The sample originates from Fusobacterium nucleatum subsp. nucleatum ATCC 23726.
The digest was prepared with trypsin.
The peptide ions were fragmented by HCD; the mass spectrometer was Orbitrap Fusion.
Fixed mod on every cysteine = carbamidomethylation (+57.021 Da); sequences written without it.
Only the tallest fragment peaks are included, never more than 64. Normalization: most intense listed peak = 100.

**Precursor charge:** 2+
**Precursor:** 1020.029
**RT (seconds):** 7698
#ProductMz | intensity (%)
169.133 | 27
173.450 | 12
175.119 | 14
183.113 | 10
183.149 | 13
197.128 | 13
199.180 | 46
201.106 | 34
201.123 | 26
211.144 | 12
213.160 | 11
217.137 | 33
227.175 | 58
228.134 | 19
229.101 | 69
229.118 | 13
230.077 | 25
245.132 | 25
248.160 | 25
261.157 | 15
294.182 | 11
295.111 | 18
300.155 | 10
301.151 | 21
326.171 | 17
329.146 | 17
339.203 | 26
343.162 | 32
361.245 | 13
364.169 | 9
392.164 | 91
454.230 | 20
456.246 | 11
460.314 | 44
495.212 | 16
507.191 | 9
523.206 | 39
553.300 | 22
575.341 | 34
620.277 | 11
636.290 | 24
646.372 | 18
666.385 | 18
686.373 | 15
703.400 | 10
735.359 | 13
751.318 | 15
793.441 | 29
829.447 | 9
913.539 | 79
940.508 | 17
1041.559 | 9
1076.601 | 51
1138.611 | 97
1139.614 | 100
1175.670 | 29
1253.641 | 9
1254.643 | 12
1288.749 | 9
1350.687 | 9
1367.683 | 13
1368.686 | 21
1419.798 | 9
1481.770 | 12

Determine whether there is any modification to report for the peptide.
Yes, the peptide has deamidation on N13.

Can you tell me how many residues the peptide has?
The peptide is 17 residues long.

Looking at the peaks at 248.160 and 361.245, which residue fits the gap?
The gap equals 113.085 and corresponds to leucine or isoleucine (L/I), which has a residue mass of 113.084.

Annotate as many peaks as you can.
y2 = 248.160 | y3 = 361.245 | y4 = 460.314 | y5 = 575.341 | y6 = 703.400 | y8 = 913.539 | y9 = 1076.601 | y10 = 1175.670 | y11 = 1288.749 | y12 = 1419.798 | b2 = 229.118 | b3 = 326.171 | b5 = 620.277 | b6 = 751.318 | y6-NH3 = 686.373 | a2 = 201.123 | int PLQ = 339.203 | int QN[+0.9840]V = 343.162 | int PMY = 392.164 | int PLQN[+0.9840] = 454.230 | int LQN[+0.9840]V = 456.246 | int PMYM = 523.206 | int PLQN[+0.9840]V = 553.300 | int PMYMI = 636.290 | int PLQN[+0.9840]VI = 666.385 | int PMYMIV = 735.359

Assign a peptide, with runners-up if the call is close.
{"DIPMYMIVYPLQN[+0.9840]VITK": "99%"}

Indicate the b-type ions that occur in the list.
b2, b3, b5 and b6.